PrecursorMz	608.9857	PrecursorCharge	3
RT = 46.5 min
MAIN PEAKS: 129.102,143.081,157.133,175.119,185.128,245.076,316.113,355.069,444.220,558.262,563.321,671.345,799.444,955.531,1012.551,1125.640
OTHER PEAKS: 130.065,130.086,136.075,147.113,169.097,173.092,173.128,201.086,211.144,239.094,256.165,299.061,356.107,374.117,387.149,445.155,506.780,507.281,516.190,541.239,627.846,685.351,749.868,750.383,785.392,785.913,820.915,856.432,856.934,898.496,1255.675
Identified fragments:
175.12,y1+
444.22,y4+
558.26,y5+
671.35,y6+
799.44,y7+
898.50,y8+
955.53,y9+
1012.55,y10+
506.78,y10++
1125.64,y11+
563.32,y11++
627.85,y12++
685.35,y13++
749.87,y14++
541.24,y5-NH3+
245.08,int(ED)
356.11,int(EDE-H2O)
374.12,int(EDE)
507.28,y10++ 13C
Ranking:
1) VAVGEDEIGGVKINPGDR 99%
Molecular formula: C77H129N23O28
Precursor error: -1.4 ppm
Explained intensity: 51%
Bonds covered: 12 of 17
Neutral mass: 1823.935 Da
Residues whose order the peaks leave open: V1-G4, P15-D17

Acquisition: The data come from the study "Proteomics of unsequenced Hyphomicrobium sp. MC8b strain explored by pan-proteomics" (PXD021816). The sample was taken from Hyphomicrobium sp. MC8b. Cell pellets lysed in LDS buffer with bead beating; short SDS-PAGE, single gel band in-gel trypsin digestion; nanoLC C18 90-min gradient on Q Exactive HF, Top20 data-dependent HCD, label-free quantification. Proteolytic enzyme: trypsin. The instrument used was Q Exactive HF.